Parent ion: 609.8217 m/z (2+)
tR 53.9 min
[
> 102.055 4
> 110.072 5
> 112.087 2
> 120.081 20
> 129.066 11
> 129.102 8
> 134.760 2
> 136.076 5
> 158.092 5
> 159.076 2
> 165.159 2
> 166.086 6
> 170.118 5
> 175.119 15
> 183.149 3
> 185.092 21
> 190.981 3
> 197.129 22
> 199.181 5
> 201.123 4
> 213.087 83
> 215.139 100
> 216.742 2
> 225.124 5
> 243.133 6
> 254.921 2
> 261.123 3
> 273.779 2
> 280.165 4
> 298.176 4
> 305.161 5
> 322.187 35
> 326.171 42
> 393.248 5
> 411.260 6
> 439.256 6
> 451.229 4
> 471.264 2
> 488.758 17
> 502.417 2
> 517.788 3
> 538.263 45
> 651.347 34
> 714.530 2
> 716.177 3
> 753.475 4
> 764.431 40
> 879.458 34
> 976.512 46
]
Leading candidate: EIPDLLSEFR [0.99]
Calculated mass: 1217.6292 Da; Cleavages seen: 8 of 9; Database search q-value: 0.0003; Source protein: Uncharacterized protein (BOX15_Mlig028719g1, A0A267GZH4); Residues: 65-74; Species: Macrostomum lignano
Annotated peaks: a1 at 102.06, Imm-R-NH3 at 112.09, Imm-F at 120.08, y1-NH3 at 158.09, y1 at 175.12, internal PD-CO at 185.09, internal LS at 201.12, internal PD at 213.09, a2 at 215.14, b2-H2O at 225.12, b2 at 243.13, y2-NH3 at 305.16, y2 at 322.19, internal IPD at 326.17, internal IPDL at 439.26, y3 at 451.23, y8++ at 488.76, y4 at 538.26, y5 at 651.35, y6 at 764.43, y7 at 879.46, y8 at 976.51

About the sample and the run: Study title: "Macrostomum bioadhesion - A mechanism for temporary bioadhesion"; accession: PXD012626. Biological source: Macrostomum lignano. Sample details: strain: DV1. Peptides were generated by digestion with trypsin. The instrument in this experiment was Q Exactive; ions were fragmented by HCD.